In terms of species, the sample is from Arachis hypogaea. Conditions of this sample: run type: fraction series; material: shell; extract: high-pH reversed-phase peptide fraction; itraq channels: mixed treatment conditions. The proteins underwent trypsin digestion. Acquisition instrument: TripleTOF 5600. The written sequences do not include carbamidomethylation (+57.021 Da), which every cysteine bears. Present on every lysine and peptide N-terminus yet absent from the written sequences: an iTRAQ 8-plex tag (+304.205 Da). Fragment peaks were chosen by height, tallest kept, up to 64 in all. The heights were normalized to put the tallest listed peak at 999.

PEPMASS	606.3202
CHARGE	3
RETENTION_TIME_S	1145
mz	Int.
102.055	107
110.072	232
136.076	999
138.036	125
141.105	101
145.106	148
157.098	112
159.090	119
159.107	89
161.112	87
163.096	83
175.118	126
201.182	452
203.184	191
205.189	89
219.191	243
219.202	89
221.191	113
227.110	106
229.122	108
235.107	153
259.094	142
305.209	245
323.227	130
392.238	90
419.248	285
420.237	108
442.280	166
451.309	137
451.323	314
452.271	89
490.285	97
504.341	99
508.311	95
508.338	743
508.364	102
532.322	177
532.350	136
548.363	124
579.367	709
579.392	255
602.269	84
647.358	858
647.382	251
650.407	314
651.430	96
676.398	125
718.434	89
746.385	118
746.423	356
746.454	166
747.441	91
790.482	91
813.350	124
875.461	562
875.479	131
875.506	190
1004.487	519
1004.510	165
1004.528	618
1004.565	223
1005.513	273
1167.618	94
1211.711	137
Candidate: NLDVEEYAAGK, probability 99%
Mods: only the fixed ones; Chemical formula: C66[13C]14H129N19[15N]2O26; Mass error: -24.2 ppm; Bond coverage: 10 of 10; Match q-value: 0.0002; Observed mass: 1815.939 Da; Order not shown by the fragments: none
Marked peaks: 451.323 [y1]; 508.338 [y2]; 579.367 [y3]; 650.407 [y4]; 419.248 [b1]; 532.350 [b2]; 647.358 [b3]; 746.423 [b4]; 875.479 [b5]; 1004.528 [b6]; 504.341 [a2]; 718.434 [a4]; 235.107 [internal YA]; 102.055 [imm(E)]; 136.076 [imm(Y)]; 305.209 [whole tag]